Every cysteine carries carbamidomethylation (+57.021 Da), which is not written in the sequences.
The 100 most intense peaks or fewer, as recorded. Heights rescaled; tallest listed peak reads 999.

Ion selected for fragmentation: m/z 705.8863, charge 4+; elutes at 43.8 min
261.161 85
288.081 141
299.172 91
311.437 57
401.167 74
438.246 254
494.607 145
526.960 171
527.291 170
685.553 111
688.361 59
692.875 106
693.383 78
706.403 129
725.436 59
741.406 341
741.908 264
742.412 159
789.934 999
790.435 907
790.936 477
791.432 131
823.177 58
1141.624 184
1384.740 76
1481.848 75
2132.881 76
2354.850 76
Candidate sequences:
#1 GDDLFLVAALNIPPPLMAAVQHVPHGK [60%]
#2 something unlisted [40%]
Ion assignments: y15(2+) (789.934) | y15(2+) M+1 (790.435) | y15(2+) M+2 (790.936) | y14(2+) (741.406) | y14(2+) M+1 (741.908) | y4 (438.246) | y15(3+) (526.960) | y15(3+) M+1 (527.291) | y14(2+) M+2 (742.412) | y14(3+) (494.607) | b3 (288.081) | y15(2+) M+3 (791.432) | y13(2+) (692.875) | internal ALN (299.172) | internal LF (261.161) | y13(2+) M+1 (693.383) | y13 (1384.740) | b4 (401.167)

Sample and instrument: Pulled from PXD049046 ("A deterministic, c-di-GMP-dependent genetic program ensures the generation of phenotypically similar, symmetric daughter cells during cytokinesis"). This one is from Myxococcus xanthus. Experimental condition: material: cells; treatment: biotin 100 µM and cephalexin 35 µg/ml; time: 4 h; medium: 1% CTT liquid medium; extract: streptavidin enrichment of biotinylated proteins, on-bead tryptic digest. The digest was prepared with trypsin. Instrument = Orbitrap Exploris 480; fragmentation = HCD.